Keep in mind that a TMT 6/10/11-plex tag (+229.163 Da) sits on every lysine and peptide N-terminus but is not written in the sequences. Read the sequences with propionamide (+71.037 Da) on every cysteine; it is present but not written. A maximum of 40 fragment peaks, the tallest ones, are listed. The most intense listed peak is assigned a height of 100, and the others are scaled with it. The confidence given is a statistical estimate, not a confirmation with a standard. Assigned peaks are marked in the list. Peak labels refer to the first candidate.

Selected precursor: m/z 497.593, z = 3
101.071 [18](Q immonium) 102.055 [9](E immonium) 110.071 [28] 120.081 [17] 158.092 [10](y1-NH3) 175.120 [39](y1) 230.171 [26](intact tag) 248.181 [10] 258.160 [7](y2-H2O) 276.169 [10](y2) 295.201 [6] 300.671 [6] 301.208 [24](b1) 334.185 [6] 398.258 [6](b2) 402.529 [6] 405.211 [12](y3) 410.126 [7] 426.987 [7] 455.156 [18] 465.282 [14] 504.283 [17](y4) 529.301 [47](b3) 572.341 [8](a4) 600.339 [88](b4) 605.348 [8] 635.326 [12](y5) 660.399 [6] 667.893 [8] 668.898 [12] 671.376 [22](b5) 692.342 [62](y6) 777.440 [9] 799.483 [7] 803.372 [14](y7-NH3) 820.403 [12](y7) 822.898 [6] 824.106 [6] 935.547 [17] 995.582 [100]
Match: APMAAQGMVETR, confident
PTMs: only the fixed ones | Formula: C59[13C]4H108N17[15N]O19S2 | Share of listed intensity explained: 59% | Cleavages seen: 11 of 11 | Protein's organism: Mus musculus | Neutral mass: 1489.757 Da | Residues the ladder does not order: none

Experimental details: The sample was sourced from Mus musculus. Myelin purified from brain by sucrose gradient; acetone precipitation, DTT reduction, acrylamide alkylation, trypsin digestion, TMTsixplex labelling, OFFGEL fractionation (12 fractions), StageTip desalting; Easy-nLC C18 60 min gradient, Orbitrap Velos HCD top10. Conditions of this sample: material: brain myelin; mixed conditions: wild type and FA2H knockout at 6, 13 and 17 months. Digestion: trypsin. Acquired on LTQ Orbitrap Velos. Fragment m/z values are singly charged equivalents where a charge could be assigned, and as recorded otherwise.